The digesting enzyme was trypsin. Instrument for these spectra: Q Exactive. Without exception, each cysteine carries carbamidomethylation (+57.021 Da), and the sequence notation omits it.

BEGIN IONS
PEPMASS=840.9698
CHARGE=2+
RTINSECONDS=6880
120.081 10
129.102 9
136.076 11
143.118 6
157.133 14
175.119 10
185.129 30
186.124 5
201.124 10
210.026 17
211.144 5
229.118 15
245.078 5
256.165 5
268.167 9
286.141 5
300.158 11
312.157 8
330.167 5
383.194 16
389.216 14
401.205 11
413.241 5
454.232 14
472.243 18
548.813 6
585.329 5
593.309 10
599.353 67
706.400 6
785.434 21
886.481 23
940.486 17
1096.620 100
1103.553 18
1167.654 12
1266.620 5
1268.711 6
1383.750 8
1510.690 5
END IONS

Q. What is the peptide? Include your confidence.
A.
  LALDTAPITWPIGQGK | very high, 99%

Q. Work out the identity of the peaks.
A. y1-H2O = 129.102, a2 = 157.133, b2 = 185.129, y2-H2O = 186.124, internal-LD-CO = 201.124, internal-PI = 211.144, internal-LD = 229.118, internal-PIG = 268.167, internal-ALD = 300.158, internal-LDT-H2O = 312.157, internal-LDT = 330.167, y4 = 389.216, internal-ALDT = 401.205, b4 = 413.241, y10++ = 548.813, b6 = 585.329, y6 = 599.353, y7 = 785.434, y8 = 886.481, y10 = 1096.620, y11 = 1167.654, y12 = 1268.711
Probable second peptide in the scan: AVDEYYSFLSAYPR/2 at m/z 840.90, with y1 = 175.119, b3 = 286.141, y5 = 593.309, y8 = 940.486, y9 = 1103.553, y10 = 1266.620, y12 = 1510.690